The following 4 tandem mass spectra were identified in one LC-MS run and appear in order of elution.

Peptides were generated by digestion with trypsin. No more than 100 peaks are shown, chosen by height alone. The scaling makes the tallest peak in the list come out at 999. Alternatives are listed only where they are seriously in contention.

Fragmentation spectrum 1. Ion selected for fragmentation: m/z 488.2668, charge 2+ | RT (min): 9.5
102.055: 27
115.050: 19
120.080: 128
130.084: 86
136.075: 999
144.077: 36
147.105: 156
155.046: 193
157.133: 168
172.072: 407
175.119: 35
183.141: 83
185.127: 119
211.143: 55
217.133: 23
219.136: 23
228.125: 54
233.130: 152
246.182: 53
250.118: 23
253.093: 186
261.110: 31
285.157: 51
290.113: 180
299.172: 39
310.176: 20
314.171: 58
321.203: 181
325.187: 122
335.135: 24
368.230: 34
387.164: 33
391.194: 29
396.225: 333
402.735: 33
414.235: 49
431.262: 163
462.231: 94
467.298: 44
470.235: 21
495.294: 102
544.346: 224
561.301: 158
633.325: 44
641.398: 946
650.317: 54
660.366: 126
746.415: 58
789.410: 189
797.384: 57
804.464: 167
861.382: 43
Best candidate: GNYPINAVK - secure
Molecular formula: C44H70N12O13; Explained intensity: 63%; Measured neutral mass: 974.519 Da
Matched peaks: y1-NH3 at 130.08 | Y immonium at 136.08 | a2 at 144.08 | b2-NH3 at 155.05 | b2 at 172.07 | PI internal at 211.14 | y2 at 246.18 | NAV internal at 285.16 | INA internal at 299.17 | y6 2+ at 321.20 | PIN internal at 325.19 | b3 at 335.14 | PINA internal at 396.23 | y7 2+ at 402.74 | y4-NH3 at 414.24 | y4 at 431.26 | PINAV internal at 495.29 | y5 at 544.35 | y6 at 641.40 | y7 at 804.46

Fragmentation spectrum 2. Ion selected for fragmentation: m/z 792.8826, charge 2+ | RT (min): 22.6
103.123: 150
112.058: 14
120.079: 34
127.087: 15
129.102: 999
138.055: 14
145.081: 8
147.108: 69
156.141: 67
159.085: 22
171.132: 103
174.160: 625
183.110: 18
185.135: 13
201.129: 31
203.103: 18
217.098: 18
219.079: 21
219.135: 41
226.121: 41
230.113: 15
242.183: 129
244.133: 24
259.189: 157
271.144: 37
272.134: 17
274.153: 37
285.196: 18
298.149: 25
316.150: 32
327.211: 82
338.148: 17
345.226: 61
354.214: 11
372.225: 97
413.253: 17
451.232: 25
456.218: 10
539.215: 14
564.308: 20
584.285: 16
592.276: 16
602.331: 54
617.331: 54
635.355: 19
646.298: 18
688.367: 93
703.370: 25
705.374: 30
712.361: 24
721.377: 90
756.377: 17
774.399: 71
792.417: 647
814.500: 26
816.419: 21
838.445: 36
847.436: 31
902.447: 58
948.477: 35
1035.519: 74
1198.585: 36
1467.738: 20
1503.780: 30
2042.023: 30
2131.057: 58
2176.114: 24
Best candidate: LSDAYSTGSSLMPQK - probable
Molecular formula: C67H109N17O25S; Explained intensity: 28%; Measured neutral mass: 1583.751 Da
Matched peaks: y1-H2O at 129.10 | b2-H2O at 183.11 | b3 at 316.15 | y3-H2O at 354.21 | y3 at 372.23 | y6 at 703.37 | y8 at 847.44 | y9 at 948.48 | y10 at 1035.52 | y11 at 1198.59

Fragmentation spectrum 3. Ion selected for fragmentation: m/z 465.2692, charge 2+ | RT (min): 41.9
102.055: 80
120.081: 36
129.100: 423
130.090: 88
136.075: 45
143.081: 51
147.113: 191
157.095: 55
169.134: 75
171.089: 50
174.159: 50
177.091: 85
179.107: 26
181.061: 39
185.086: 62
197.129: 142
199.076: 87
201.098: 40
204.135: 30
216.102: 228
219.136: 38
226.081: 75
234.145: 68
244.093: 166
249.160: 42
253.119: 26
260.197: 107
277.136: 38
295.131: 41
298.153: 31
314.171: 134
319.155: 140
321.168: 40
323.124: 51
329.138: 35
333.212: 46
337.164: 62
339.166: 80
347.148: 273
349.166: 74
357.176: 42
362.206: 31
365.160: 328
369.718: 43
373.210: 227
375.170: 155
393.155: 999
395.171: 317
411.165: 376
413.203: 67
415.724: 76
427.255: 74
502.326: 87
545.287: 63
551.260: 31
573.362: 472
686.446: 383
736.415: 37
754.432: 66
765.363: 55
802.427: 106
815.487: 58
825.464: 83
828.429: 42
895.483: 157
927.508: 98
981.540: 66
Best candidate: NELAELLK - secure
Molecular formula: C41H72N10O14; Explained intensity: 24%; Measured neutral mass: 928.524 Da
Matched peaks: E immonium at 102.06 | y1 at 147.11 | b2-H2O at 226.08 | b2 at 244.09 | y2 at 260.20 | ELA internal at 314.17 | b3-H2O at 339.17 | b3 at 357.18 | LAEL internal at 427.26 | y4 at 502.33 | y5 at 573.36 | y6 at 686.45 | y7 at 815.49

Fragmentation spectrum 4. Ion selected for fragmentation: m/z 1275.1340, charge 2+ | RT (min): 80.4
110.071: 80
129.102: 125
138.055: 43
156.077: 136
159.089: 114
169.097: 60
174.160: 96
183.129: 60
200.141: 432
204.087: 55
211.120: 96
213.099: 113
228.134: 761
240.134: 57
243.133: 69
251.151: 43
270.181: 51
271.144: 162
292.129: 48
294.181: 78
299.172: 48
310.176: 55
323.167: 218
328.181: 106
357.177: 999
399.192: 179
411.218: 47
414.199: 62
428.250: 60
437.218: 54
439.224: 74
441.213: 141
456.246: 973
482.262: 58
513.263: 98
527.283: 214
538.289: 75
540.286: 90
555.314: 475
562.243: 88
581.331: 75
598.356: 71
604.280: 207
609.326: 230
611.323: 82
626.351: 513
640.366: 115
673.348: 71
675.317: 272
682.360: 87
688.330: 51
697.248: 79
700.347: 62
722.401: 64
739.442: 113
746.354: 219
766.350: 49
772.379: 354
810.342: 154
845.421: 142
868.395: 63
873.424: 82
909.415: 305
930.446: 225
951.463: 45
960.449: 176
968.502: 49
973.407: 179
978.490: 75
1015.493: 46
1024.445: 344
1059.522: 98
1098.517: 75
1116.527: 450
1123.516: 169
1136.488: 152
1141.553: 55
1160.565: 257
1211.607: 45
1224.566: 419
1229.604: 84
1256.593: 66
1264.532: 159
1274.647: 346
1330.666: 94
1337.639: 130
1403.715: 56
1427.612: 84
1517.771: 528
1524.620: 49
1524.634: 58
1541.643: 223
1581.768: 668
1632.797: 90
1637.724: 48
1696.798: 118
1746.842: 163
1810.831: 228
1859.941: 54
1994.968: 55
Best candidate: NIEVVAINDPFITVDYAAYM[Oxidation]FK - secure
Molecular formula: C119H177N25O35S; Explained intensity: 63%; Measured neutral mass: 2548.253 Da
Matched peaks: y1-H2O at 129.10 | a2 at 200.14 | b2 at 228.13 | IE internal at 243.13 | VVA internal at 270.18 | y2 at 294.18 | AIN internal at 299.17 | b3 at 357.18 | AIND internal at 414.20 | a4 at 428.25 | b4-NH3 at 439.22 | y3 at 441.21 | b4 at 456.25 | b5-NH3 at 538.29 | b5 at 555.31 | a6 at 598.36 | y4 at 604.28 | b6-NH3 at 609.33 | y5-CH4SO at 611.32 | b6 at 626.35 | y5 at 675.32 | y6-CH4SO at 682.36 | b7-NH3 at 722.40 | b7 at 739.44 | y6 at 746.35 | y7-CH4SO at 845.42 | y7 at 909.42 | b9-NH3 at 951.46 | y8-CH4SO at 960.45 | b9 at 968.50 | y8 at 1024.45 | y9-CH4SO at 1059.52 | y9 at 1123.52 | y10-CH4SO at 1160.57 | y10 at 1224.57 | y11 at 1337.64 | y13-CH4SO at 1517.77 | y13 at 1581.77 | y14-CH4SO at 1632.80 | y14 at 1696.80 | y15-CH4SO at 1746.84 | y15 at 1810.83 | y17 at 1994.97